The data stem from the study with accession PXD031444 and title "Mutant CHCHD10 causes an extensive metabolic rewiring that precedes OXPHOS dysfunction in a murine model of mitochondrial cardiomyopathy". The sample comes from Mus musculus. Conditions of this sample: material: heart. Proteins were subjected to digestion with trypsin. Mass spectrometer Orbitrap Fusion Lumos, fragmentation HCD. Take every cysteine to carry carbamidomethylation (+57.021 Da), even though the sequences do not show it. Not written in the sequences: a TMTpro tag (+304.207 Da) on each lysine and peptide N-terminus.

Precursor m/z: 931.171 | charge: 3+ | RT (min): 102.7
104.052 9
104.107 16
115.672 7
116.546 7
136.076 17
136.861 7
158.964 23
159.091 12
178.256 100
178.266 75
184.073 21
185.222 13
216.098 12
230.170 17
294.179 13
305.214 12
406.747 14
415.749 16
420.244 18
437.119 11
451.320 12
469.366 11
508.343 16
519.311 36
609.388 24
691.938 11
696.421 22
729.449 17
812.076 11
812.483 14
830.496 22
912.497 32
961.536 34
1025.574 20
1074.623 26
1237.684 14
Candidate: DVPITMIYGANTWIDTSTGK - 0.99
Theoretical neutral mass: 2790.4759 Da
Bonds covered: 13 of 19
Protein: (Lyso)-N-acylphosphatidylethanolamine lipase (Abhd4, Q8VD66)
Residues: 280-299
Organism: Mus musculus
Residues the ladder does not order: P3-I4, G9-W13, D15-T16
Peak identities: 104.052 [imm M]; 136.076 [imm Y]; 159.091 [imm W]; 216.098 [int NT]; 305.214 [cleaved tag]; 420.244 [b1]; 451.320 [y1]; 508.343 [y2]; 519.311 [b2]; 609.388 [y3]; 696.421 [y4]; 729.449 [b4]; 812.483 [b5-H2O]; 830.496 [b5]; 912.497 [y6]; 961.536 [b6]; 1025.574 [y7]; 1074.623 [b7]; 1237.684 [b8]